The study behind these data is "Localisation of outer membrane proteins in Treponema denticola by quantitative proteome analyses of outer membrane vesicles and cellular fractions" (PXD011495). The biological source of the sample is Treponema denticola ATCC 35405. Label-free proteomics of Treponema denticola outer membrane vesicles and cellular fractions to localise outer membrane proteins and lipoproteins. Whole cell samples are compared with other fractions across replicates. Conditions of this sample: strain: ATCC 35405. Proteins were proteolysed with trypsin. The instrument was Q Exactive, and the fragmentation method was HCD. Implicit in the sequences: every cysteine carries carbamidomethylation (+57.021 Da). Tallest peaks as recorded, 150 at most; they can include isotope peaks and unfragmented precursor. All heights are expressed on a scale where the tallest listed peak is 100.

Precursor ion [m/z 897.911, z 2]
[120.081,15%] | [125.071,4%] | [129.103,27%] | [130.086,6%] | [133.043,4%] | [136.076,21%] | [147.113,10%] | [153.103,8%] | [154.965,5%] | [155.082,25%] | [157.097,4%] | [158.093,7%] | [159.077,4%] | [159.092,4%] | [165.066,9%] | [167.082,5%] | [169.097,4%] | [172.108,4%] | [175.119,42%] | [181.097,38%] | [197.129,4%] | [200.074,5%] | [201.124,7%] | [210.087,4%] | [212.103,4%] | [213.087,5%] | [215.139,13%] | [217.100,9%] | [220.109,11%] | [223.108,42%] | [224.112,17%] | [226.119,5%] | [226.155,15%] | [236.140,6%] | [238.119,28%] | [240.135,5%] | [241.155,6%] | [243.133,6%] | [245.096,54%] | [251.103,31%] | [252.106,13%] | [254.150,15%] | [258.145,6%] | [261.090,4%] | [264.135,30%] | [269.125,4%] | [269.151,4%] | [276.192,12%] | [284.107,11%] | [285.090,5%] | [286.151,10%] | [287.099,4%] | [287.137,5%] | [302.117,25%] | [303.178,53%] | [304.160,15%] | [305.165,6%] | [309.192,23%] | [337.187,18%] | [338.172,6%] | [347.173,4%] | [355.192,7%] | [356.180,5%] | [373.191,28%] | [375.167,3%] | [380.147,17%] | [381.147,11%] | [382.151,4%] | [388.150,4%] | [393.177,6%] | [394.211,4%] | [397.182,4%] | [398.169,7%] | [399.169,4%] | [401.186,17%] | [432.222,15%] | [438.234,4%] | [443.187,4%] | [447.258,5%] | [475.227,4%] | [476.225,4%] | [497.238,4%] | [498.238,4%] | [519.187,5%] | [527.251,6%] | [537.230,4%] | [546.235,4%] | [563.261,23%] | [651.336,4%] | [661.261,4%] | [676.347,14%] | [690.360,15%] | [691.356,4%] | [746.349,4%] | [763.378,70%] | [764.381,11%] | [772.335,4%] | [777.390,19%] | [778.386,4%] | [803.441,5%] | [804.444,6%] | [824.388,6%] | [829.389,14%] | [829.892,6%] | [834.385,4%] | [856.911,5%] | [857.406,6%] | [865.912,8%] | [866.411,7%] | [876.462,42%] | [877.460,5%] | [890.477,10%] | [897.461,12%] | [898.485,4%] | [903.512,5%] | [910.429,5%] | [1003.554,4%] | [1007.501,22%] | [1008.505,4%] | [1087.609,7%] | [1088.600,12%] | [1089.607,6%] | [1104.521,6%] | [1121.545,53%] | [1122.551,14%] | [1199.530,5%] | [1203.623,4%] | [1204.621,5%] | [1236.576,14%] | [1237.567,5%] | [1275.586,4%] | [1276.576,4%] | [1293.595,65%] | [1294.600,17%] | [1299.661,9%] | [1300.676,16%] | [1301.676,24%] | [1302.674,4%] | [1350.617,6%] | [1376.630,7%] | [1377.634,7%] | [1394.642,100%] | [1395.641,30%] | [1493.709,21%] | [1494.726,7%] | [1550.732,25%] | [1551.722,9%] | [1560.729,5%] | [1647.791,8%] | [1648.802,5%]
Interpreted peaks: 175.12 y1 +R | 303.18 y2 +Q | 432.22 y3 +E | 563.26 y4 +M | 676.35 y5 +L | 763.38 y6 +S | 876.46 y7 +I | 1007.50 y8 +M | 1121.55 y9 +N | 1236.58 y10 +D | 1293.60 y11 +G | 1394.64 y12 +T | 1493.71 y13 +V | 1550.73 y14 +G | 1647.79 y15 +P | 824.39 y15 2+ | 245.10 b2 +M(ox)P | 302.12 b3 +G | 401.19 b4 +V | 158.09 y1-NH3 | 286.15 y2-NH3 | 546.24 y4-NH3 | 746.35 y6-NH3 | 1104.52 y9-NH3 | 1275.59 y11-H2O | 1276.58 y11-NH3 | 1376.63 y12-H2O | 181.10 b2-CH4SO | 238.12 b3-CH4SO | 284.11 b3-H2O | 337.19 b4-CH4SO | 438.23 b5-CH4SO | 217.10 a2 | 373.19 a4 | 865.91 precursor-CH4SO 2+ | 129.10 internal GV-CO | 155.08 internal PG | 157.10 internal GV | 159.08 internal TG | 201.12 internal VT | 240.14 internal GVT-H2O | 254.15 internal PGV | 258.15 internal GVT | 261.09 internal ME | 287.10 internal GDN | 388.15 internal TGDN | 527.25 internal PGVTGD | 764.38 y6 isotope | 866.41 precursor-CH4SO 2+ isotope | 877.46 y7 isotope | 1008.51 y8 isotope | 1122.55 y9 isotope | 1294.60 y11 isotope | 1377.63 y12-H2O isotope | 1395.64 y12 isotope | 1551.72 y14 isotope | 1648.80 y15 isotope
Hits:
1. M(ox)PGVTGDNMISLMEQR (99%)
Modifications: oxidation on M1
Formula: C72H123N21O26S3
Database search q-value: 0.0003
From protein: Small ribosomal subunit protein uS4 (rpsD, Q73LC2)
Protein's organism: Treponema denticola
Precursor neutral mass: 1793.807 Da